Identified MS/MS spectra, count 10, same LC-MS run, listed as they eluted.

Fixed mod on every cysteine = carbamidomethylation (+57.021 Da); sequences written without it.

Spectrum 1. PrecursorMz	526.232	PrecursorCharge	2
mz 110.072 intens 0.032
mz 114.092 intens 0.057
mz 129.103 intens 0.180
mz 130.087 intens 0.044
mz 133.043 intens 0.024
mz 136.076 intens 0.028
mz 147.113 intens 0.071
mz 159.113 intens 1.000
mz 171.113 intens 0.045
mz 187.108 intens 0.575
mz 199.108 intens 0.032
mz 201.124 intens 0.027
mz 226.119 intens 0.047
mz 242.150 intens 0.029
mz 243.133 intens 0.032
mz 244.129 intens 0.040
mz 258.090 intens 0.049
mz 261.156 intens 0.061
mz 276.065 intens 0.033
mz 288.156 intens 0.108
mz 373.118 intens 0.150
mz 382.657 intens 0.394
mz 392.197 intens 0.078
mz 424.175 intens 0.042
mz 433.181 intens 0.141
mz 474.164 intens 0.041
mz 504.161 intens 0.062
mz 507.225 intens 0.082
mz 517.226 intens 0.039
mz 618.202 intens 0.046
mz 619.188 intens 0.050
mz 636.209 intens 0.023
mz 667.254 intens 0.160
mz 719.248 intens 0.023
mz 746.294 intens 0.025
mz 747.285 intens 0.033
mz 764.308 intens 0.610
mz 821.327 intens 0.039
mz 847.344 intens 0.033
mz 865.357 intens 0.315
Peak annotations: 129.10 y1-H2O; 130.09 y1-NH3; 133.04 imm C(cam); 147.11 y1; 159.11 a2; 171.11 int. TP-CO; 187.11 b2; 199.11 int. TP; 201.12 int. VT; 244.13 y2-NH3; 258.09 int. PC; 261.16 y2; 276.07 int. CD; 288.16 b3; 373.12 int. PCD; 382.66 y6++; 392.20 y3; 424.18 y7-H2O++; 433.18 y7++; 474.16 int. TPCD; 504.16 int. PCDM; 507.23 y4; 517.23 prec-H2O++; 618.20 int. PCDMN; 667.25 y5; 746.29 y6-H2O; 747.29 y6-NH3; 764.31 y6; 847.34 y7-H2O; 865.36 y7
Match: SVTPCDMNK
Match confidence: 0.99
Elemental formula: C41H70N12O16S2 | Intensity explained: 93% | Cleavages seen: 7 of 8

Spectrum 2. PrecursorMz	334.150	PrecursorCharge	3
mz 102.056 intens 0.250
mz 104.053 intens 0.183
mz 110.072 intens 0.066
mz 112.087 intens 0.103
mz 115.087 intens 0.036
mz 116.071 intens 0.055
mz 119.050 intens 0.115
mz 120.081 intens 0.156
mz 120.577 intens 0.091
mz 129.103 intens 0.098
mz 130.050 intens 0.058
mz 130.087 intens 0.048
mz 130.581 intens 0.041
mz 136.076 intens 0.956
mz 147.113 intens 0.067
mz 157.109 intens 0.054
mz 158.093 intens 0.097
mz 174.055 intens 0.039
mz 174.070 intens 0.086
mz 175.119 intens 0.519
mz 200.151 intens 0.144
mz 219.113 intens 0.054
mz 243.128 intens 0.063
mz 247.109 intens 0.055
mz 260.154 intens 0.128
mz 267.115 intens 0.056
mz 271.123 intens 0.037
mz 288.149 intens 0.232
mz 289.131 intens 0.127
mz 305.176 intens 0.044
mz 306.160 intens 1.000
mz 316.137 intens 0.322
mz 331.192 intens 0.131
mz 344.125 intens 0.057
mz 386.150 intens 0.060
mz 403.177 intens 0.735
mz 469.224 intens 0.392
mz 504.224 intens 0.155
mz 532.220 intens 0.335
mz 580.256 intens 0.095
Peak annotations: 102.06 imm E; 104.05 imm M; 112.09 imm R-NH3; 136.08 imm Y; 157.11 y1-H2O; 158.09 y1-NH3; 175.12 y1; 260.15 a2; 271.12 b2-NH3; 288.15 b2; 289.13 y2-NH3; 306.16 y2; 386.15 b3-NH3; 403.18 b3; 469.22 y3; 504.22 a4; 532.22 b4; 580.26 y4-H2O
Match: RMDEYMR
Match confidence: 0.99
Elemental formula: C40H65N13O13S2 | Intensity explained: 74% | Cleavages seen: 5 of 6

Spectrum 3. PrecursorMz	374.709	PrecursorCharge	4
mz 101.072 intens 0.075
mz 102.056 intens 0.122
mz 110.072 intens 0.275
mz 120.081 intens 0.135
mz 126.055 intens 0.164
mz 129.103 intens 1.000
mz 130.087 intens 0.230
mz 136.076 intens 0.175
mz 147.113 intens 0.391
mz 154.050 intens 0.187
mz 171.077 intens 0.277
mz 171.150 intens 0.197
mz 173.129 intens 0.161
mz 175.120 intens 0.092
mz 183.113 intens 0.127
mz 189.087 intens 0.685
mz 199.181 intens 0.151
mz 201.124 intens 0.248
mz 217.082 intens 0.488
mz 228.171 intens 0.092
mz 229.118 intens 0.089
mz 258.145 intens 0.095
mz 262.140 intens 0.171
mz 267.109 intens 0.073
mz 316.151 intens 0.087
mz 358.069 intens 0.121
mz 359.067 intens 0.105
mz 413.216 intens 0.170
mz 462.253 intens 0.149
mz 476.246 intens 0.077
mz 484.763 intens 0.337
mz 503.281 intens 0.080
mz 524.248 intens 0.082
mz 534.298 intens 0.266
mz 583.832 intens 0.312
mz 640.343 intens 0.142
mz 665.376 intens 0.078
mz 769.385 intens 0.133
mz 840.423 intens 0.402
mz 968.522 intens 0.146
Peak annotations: 101.07 imm Q; 102.06 imm E; 110.07 imm H; 129.10 y1-H2O; 130.09 y1-NH3; 147.11 y1; 173.13 a2; 183.11 b2-H2O; 189.09 int. SE-CO; 201.12 b2; 217.08 int. SE; 228.17 int. VK; 229.12 int. EV; 258.15 y2-H2O; 267.11 int. HE; 316.15 int. SEV; 413.22 y3; 476.25 y8-NH3++; 484.76 y8++; 524.25 y4-NH3; 534.30 y9++; 583.83 y10++; 640.34 y5; 769.39 y6; 840.42 y7; 968.52 y8
Match: LSEVVKAEVQHEK
Match confidence: 0.99
Elemental formula: C65H110N18O22 | Intensity explained: 75% | Cleavages seen: 9 of 12

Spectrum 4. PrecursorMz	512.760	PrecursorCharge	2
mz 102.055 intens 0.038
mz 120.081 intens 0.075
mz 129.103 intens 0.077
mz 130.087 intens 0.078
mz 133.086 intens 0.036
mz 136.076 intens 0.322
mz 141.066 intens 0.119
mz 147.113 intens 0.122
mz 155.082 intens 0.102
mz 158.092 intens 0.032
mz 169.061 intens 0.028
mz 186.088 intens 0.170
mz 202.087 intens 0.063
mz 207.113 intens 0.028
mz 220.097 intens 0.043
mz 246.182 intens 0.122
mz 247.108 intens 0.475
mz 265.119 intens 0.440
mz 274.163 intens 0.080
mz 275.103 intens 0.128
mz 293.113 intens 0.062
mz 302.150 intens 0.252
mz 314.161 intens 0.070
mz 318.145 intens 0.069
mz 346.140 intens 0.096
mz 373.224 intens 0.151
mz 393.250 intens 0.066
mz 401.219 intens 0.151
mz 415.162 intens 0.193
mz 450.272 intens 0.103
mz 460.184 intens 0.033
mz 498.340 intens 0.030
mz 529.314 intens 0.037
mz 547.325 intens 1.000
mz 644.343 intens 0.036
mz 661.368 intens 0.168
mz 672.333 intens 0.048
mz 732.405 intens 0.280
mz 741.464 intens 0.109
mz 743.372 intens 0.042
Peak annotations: 102.06 a1; 120.08 imm F; 129.10 y1-H2O; 130.09 y1-NH3; 136.08 imm Y; 147.11 y1; 155.08 int. PG; 158.09 int. AN-CO; 186.09 int. AN; 246.18 y2; 265.12 a2; 274.16 y5++; 275.10 b2-H2O; 293.11 b2; 302.15 int. PGF; 346.14 b3-H2O; 393.25 y3; 401.22 int. PGFV; 450.27 y4; 460.18 b4-H2O; 547.33 y5; 644.34 y6-NH3; 661.37 y6; 732.41 y7
Match: EYANPGFVK
Match confidence: 0.99
Elemental formula: C48H69N11O14 | Intensity explained: 72% | Cleavages seen: 7 of 8

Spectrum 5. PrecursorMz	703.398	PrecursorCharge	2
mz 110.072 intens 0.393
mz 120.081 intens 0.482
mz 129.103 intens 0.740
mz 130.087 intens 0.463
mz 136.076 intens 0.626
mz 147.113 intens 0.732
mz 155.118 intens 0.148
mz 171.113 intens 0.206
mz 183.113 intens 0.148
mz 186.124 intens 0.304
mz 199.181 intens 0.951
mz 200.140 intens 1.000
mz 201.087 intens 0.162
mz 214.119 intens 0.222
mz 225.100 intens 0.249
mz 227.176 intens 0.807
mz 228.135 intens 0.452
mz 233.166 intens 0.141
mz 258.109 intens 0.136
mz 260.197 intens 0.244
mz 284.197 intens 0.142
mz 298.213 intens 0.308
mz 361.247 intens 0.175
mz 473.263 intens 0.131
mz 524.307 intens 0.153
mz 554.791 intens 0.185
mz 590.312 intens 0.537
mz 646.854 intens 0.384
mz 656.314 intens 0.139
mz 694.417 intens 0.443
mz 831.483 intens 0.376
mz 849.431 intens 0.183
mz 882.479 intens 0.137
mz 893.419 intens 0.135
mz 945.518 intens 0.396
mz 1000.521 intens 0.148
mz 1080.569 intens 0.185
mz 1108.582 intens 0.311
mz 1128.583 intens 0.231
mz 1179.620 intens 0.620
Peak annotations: 110.07 imm H; 129.10 y1-H2O; 130.09 y1-NH3; 136.08 imm Y; 147.11 y1; 171.11 int. GL; 199.18 a2; 227.18 b2; 260.20 y2; 298.21 b3; 361.25 y3; 473.26 y8++; 524.31 y4; 554.79 y9++; 590.31 y10++; 646.85 y11++; 694.42 y6; 882.48 b8; 945.52 y8; 1108.58 y9; 1128.58 b10-H2O; 1179.62 y10
Match: LLAYNHGLYTLK
Match confidence: 0.99
Elemental formula: C67H104N16O17 | Intensity explained: 66% | Cleavages seen: 9 of 11

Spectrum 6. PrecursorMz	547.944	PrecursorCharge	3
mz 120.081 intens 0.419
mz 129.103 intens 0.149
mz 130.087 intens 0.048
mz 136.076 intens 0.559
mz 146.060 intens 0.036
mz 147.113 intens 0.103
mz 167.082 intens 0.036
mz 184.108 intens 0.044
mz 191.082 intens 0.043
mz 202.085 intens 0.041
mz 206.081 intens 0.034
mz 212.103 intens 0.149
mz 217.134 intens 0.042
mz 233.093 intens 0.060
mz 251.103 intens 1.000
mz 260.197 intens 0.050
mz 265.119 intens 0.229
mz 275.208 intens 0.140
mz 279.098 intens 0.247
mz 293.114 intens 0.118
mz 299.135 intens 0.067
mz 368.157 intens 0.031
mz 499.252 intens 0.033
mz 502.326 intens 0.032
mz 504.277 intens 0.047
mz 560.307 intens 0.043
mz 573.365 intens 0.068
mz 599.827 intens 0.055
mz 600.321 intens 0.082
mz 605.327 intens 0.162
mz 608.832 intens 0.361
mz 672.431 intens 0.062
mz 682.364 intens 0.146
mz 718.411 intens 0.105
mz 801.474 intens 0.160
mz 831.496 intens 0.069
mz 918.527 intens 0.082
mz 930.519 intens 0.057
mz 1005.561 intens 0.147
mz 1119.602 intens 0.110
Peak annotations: 120.08 imm F; 129.10 y1-H2O; 130.09 y1-NH3; 136.08 imm Y; 147.11 y1; 184.11 int. PN-CO; 202.09 int. NS; 212.10 int. PN; 251.10 a2; 275.21 y2; 279.10 b2; 299.14 int. PNS; 499.25 int. PNSSL; 504.28 y4; 560.31 y10++; 599.83 y11-H2O++; 600.32 y11-NH3++; 605.33 y5; 608.83 y11++; 682.36 y12++; 718.41 y6; 831.50 y7; 918.53 y8; 1005.56 y9; 1119.60 y10
Match: DYFPNSSLITNDKK
Match confidence: 0.99
Elemental formula: C73H112N18O25 | Intensity explained: 81% | Cleavages seen: 11 of 13
Likely co-fragmented peptide: YEEVALEIK (2+), giving 260.20 y2; 293.11 b2; 502.33 y4; 573.37 y5; 672.43 y6; 801.47 y7; 930.52 y8

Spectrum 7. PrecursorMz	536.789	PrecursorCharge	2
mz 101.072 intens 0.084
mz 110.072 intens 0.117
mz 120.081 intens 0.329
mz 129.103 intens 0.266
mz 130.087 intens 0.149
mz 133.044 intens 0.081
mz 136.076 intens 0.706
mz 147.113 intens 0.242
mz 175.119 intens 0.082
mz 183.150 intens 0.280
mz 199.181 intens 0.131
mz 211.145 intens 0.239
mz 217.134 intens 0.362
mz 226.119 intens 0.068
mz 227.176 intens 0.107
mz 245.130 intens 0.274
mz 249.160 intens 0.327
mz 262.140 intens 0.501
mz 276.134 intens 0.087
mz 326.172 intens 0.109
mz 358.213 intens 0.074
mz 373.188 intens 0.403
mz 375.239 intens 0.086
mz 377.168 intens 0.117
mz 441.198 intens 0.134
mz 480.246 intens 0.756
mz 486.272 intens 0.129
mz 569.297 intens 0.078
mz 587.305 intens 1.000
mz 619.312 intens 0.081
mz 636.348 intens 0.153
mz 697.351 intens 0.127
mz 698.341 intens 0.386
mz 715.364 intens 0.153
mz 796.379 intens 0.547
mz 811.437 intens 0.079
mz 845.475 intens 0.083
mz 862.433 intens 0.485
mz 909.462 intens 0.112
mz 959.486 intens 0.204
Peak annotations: 101.07 imm Q; 120.08 imm F; 129.10 y1-H2O; 130.09 y1-NH3; 147.11 y1; 183.15 a2; 211.15 b2; 217.13 int. PF-CO; 226.12 int. QP; 245.13 int. PF; 262.14 y2; 276.13 int. FQ; 326.17 int. PLD; 358.21 b3; 373.19 int. PFQ; 377.17 y3; 441.20 int. PLDD; 480.25 y8++; 486.27 b4; 569.30 y5-H2O; 587.31 y5; 697.35 y6-H2O; 698.34 y6-NH3; 715.36 y6; 811.44 b7; 862.43 y7; 959.49 y8
Match: LPFQPLDDK
Match confidence: 0.99
Elemental formula: C50H77N11O15 | Intensity explained: 73% | Cleavages seen: 7 of 8

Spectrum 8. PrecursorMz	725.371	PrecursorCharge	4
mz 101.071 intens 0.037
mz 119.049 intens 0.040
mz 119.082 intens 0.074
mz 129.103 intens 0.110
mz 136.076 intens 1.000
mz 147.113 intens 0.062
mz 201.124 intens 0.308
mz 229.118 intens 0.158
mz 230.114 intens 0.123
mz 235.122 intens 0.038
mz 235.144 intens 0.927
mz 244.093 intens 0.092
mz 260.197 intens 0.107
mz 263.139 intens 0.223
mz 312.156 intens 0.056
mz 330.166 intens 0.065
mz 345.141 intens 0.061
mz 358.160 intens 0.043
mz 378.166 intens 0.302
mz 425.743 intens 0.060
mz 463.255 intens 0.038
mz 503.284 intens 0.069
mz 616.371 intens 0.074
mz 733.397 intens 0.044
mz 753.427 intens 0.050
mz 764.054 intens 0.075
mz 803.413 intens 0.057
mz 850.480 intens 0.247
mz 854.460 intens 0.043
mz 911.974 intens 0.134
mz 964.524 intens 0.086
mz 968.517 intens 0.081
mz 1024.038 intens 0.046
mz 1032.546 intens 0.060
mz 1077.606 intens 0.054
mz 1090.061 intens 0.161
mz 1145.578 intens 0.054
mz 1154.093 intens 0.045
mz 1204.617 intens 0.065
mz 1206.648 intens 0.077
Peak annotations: 101.07 imm Q; 129.10 y1-H2O; 136.08 imm Y; 147.11 y1; 201.12 int. DL-CO; 229.12 int. DL; 230.11 int. TQ; 235.14 a2; 244.09 int. QD; 260.20 y2; 263.14 b2; 312.16 int. DLT-H2O; 330.17 int. DLT; 345.14 int. TQD; 358.16 int. IDE; 378.17 b3; 425.74 y7++; 503.28 y4; 616.37 y5; 733.40 y12++; 753.43 y6; 803.41 y20+++; 850.48 y7; 854.46 y14++; 911.97 y15++; 964.52 y8; 968.52 y16++; 1024.04 y17-NH3++; 1032.55 y17++; 1077.61 y9; 1090.06 y18++; 1145.58 y19-NH3++; 1154.09 y19++; 1204.62 y20++; 1206.65 y10
Match: YVDLTQDQIDELMKELNPHLNELK
Match confidence: 0.99
Elemental formula: C127H204N32O43S | Intensity explained: 95% | Cleavages seen: 19 of 23

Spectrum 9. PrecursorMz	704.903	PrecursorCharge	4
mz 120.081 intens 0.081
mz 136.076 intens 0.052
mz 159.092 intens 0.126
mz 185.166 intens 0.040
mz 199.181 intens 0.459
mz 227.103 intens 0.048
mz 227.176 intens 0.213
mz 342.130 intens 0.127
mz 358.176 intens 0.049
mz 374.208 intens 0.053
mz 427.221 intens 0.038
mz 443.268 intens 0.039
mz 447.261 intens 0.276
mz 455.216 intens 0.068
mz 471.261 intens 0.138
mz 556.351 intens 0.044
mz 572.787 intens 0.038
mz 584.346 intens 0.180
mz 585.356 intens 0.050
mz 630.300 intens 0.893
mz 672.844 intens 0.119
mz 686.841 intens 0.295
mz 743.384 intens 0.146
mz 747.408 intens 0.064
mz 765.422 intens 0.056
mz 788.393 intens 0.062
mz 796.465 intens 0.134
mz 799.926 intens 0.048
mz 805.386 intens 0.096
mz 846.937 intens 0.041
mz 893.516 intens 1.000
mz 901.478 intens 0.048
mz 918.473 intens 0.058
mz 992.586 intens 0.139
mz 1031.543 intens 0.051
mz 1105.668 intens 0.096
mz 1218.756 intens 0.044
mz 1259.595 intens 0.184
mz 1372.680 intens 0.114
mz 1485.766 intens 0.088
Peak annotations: 136.08 imm Y; 199.18 a2; 227.10 int. PE; 227.18 b2; 342.13 int. PED; 358.18 int. PPY; 374.21 int. PYL; 447.26 y7++; 455.22 int. LPED; 471.26 int. PPYL; 584.35 int. PPYLI; 743.38 b13++; 747.41 int. PPYLIY; 796.47 y6; 799.93 b14++; 893.52 y7; 992.59 y8; 1105.67 y9; 1218.76 y10; 1485.77 b13
Match: LLPEDIPHVLENDIIIVPPYLIYK
Match confidence: 0.90
Elemental formula: C136H214N28O36 | Intensity explained: 58% | Cleavages seen: 7 of 23

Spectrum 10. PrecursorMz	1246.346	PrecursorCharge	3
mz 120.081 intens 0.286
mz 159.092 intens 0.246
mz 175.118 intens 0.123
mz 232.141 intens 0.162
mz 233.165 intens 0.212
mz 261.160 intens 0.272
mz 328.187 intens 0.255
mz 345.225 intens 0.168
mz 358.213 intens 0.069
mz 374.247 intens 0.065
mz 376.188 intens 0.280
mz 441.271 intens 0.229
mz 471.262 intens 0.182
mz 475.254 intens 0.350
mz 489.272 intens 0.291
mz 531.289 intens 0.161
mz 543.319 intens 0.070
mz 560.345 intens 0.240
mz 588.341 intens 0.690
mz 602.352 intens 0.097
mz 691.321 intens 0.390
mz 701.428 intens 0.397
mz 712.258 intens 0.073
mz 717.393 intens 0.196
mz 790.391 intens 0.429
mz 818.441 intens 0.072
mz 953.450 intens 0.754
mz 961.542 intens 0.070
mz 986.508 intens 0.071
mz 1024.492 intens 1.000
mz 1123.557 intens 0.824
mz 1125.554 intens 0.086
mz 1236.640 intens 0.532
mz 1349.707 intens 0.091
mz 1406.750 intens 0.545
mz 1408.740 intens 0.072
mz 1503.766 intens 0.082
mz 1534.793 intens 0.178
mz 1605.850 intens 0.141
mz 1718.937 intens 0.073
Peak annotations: 120.08 imm F; 159.09 imm W; 175.12 y1; 232.14 y2; 233.17 a2; 261.16 b2; 328.19 int. LDV; 345.23 y3; 358.21 int. PIF; 374.25 b3; 376.19 int. FLD; 441.27 int. LDVI; 471.26 b4-H2O; 475.25 int. FLDV; 489.27 b4; 531.29 y5; 560.35 a5; 588.34 b5; 691.32 y6; 701.43 b6; 790.39 y7; 953.45 y8; 961.54 b8; 1024.49 y9; 1123.56 y10; 1236.64 y11; 1406.75 y13; 1534.79 y14; 1605.85 y15; 1718.94 y16
Match: LFLDVIPYPIFVTWWQLAQGLLVAYVCGELGR
Match confidence: 0.90
Elemental formula: C182H270N40O43S | Intensity explained: 91% | Cleavages seen: 20 of 31

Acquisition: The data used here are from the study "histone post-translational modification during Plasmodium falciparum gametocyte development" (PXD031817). Organism of origin: Plasmodium falciparum 3D7. The study characterizes histone post-translational modifications in Plasmodium falciparum gametocytes across development. Histones were extracted from early (day 4, stage II), middle (day 8, stage III-IV) and late (day 12, stage V) gametocytes and analysed by mass spectrometry. Sample details: strain: 3D7; material: gametocytes; extract: acid-extracted histones, in-gel digest. Protease for the digest: trypsin. Instrument for these spectra: Q Exactive Plus.